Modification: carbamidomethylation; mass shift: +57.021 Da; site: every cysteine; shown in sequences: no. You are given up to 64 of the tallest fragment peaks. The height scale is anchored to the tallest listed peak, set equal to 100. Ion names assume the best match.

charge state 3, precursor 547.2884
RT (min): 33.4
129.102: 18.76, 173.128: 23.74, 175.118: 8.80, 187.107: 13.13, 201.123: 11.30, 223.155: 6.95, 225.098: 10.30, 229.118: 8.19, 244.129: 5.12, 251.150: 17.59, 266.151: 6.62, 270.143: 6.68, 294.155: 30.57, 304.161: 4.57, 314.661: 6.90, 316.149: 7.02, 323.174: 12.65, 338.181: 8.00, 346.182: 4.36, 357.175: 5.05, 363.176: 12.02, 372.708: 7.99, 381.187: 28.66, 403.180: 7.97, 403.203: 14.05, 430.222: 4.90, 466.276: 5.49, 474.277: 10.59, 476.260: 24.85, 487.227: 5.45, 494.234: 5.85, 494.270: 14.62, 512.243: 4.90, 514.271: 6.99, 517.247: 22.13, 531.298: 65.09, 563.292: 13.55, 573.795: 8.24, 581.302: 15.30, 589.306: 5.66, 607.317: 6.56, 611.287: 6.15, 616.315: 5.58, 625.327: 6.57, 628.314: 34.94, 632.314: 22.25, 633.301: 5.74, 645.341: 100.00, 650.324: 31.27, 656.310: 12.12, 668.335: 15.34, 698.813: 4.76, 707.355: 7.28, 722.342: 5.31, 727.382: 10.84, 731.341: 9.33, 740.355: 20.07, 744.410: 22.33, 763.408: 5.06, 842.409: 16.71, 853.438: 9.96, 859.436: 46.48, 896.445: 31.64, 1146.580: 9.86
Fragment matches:
- 474.28: y4
- 531.30: y5 +G
- 266.15: y5++
- 645.34: y6 +N
- 323.17: y6++
- 744.41: y7 +V
- 372.71: y7++
- 859.44: y8 +D
- 430.22: y8++
- 1146.58: y11 +SSI
- 573.80: y11++
- 294.16: b2 +[Carbamyl]-LH
- 381.19: b3 +S
- 494.27: b4 +I
- 581.30: b5 +S
- 668.34: b6 +S
- 896.45: b8 +ID
- 514.27: y5-NH3
- 628.31: y6-NH3
- 314.66: y6-NH3++
- 727.38: y7-NH3
- 842.41: y8-NH3
- 363.18: b3-H2O
- 476.26: b4-H2O
- 563.29: b5-H2O
- 650.32: b6-H2O
- 763.41: b7-H2O
- 129.10: a1
- 466.28: a4
- 173.13: int SI-CO
- 201.12: int SI
- 225.10: int HS
- 229.12: int ID
- 316.15: int SID
- 338.18: int HSI
- 403.18: int SSID
Hits: {"[Carbamyl]-LHSISSIDVNGGNRK": 0.99}
PTMs: carbamylation on the N-terminus
Elemental formula: C67H114N24O24
Theoretical neutral mass: 1638.8438 Da
Share of listed intensity explained: 73%
Bond coverage: 10 of 14
Organism: Homo sapiens
Observed mass: 1638.843 Da

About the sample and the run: Species of origin: Homo sapiens. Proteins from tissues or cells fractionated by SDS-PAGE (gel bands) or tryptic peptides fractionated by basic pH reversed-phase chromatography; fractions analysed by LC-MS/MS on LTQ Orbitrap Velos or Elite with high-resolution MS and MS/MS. Sample conditions: clinical group: histologically normal; time: fetal; material: testis; extract: basic reversed-phase peptide fractionation; method: basic reversed-phase fractionation, LTQ Orbitrap Elite; fraction: 10. The proteins underwent trypsin digestion. The technique used to fragment the peptides was HCD.